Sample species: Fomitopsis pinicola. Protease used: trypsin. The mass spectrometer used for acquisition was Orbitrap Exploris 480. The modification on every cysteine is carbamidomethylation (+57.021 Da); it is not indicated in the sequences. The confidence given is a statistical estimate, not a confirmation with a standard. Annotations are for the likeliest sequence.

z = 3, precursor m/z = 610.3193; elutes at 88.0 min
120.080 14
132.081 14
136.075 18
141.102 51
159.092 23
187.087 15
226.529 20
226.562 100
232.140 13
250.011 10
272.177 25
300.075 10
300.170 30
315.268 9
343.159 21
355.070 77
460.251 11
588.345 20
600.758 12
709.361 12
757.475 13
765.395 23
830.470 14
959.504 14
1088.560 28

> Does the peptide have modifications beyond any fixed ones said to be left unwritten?
Negative.

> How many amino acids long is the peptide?
Its length is 15 residues.

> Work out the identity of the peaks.
m/z 300.170: b2
m/z 1088.560: y9
m/z 272.177: a2
m/z 765.395: y13(2+)
m/z 159.092: imm. W
m/z 343.159: LND internal
m/z 588.345: y5
m/z 959.504: y8
m/z 830.470: y7
m/z 232.140: y2
m/z 460.251: y4

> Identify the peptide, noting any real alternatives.
LWLNDVEEEIKEVGR
Certainty: 99%
Lower-ranked matches: nothing close

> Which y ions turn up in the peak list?
y2, y4, y5, y7, y8, y9 and y13.